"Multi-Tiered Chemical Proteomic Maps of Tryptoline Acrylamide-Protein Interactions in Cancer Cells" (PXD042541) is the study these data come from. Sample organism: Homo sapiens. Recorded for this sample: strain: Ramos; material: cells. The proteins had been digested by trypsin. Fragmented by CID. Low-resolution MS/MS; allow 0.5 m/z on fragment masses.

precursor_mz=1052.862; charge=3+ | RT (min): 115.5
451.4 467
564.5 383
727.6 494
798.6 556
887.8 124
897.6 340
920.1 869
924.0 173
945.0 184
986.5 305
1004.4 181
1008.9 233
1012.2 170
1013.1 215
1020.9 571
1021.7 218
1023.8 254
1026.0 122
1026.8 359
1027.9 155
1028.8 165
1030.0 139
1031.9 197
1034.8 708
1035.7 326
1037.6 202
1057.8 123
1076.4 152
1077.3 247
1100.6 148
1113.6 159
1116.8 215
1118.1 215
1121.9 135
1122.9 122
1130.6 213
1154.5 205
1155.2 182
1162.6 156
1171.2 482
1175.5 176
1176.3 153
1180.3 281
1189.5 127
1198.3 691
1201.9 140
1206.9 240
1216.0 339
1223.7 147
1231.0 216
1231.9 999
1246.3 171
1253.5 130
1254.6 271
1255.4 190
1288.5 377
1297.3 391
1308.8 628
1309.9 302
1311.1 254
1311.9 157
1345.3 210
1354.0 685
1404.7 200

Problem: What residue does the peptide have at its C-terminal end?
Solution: It is lysine (K).

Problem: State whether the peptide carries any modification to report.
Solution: Yes, specifically a TMTpro tag on K23.

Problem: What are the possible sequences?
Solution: YWGEIISQQYNFDRDNTEVAYLK(+304.21)
Estimated confidence: very high
Other candidates: -

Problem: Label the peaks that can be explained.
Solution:
451.4  y1+
564.5  y2+
727.6  y3+
798.6  y4+
897.6  y5+
945.0  y13++
1026.8  y14++ or y6+
1130.6  b18++
1154.5  y16++
1171.2  b19-H2O++
1180.3  b19++
1198.3  y17++
1216.0  b20++
1254.6  y18++
1297.3  b21++
1354.0  b22++

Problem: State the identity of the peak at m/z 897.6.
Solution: The ion at m/z 897.6 is y5+, corresponding to the last 5 residues (VAYLK), charge 1+.

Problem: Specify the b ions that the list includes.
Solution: b18, b19, b20, b21 and b22.